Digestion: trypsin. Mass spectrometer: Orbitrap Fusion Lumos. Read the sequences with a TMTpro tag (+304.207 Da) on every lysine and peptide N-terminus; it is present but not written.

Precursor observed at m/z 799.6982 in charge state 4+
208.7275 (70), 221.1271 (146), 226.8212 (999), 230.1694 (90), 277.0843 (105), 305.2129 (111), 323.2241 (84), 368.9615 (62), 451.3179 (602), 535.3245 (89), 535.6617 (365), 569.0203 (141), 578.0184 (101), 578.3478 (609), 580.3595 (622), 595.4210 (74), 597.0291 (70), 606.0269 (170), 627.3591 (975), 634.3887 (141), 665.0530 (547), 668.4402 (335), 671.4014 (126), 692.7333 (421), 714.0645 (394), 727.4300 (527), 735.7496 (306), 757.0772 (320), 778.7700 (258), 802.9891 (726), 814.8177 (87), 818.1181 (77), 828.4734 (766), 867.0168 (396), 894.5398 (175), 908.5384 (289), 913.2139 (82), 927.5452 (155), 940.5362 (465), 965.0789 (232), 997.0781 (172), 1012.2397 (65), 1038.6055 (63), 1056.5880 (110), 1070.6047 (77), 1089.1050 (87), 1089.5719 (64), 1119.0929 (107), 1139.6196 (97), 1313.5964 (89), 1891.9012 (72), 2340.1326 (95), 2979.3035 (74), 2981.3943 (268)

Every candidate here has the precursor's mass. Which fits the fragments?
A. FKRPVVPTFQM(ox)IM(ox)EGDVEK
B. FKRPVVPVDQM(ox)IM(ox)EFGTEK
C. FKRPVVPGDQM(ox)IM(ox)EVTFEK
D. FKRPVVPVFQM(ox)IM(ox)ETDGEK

Answer: C
Matched b and y ion counts: 3 for A, 3 for B, 18 for C and 3 for D.

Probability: 99%
Peaks accounted for:
277.08 internal M(ox)E
305.21 tag ion
451.32 y1+
535.66 b9+++
578.35 b10+++
580.36 y2+
627.36 b11+++
665.05 b12+++
668.44 b6++
714.06 b13+++
727.43 y3+
757.08 b14+++
802.99 b9++
828.47 y4+
867.02 b10++
927.55 y5+
940.54 b11++
997.08 b12++
1056.59 y6+
1070.60 b13++
1139.62 y7-CH4SO+